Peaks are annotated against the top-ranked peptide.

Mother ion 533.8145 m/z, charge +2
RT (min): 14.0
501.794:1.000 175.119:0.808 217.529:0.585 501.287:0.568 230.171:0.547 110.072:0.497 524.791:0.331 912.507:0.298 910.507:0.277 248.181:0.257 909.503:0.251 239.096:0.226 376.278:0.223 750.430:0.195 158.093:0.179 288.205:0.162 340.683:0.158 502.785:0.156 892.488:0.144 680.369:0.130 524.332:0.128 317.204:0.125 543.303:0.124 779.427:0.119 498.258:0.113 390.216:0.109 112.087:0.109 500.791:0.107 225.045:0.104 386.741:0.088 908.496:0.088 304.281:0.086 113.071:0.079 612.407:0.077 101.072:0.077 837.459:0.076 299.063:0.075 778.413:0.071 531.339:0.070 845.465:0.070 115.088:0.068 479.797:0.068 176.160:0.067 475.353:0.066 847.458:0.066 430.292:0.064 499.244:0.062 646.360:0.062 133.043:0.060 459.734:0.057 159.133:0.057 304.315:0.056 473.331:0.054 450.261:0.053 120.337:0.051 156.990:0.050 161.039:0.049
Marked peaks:
175.119  y1
230.171  intact tag
110.072  immonium H
750.430  y6
158.093  y1-NH3
288.205  y2
340.683  b4++
524.332  y4
317.204  b1
543.303  b3
779.427  b5
390.216  b5++
112.087  immonium R-NH3
Possible identities:
#1 [TMT6plex]-SPEHVLR - 0.95
Molecular formula: C44[13C]4H80N13[15N]O13 | Monoisotopic mass: 1065.6134 Da | Explained intensity: 33% | Cleavages seen: 5 of 6 | Source protein: Surfeit 2 (Surf2, A6JTJ3) | Location: 98-104 | Organism: Rattus norvegicus

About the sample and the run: The material is from Rattus norvegicus. Sample details: material: adenohypophysis; multiplexed conditions: negative control and GnRH (gonadorelin) treated. Digested with trypsin. Fragmentation: HCD; instrument: Q Exactive HF.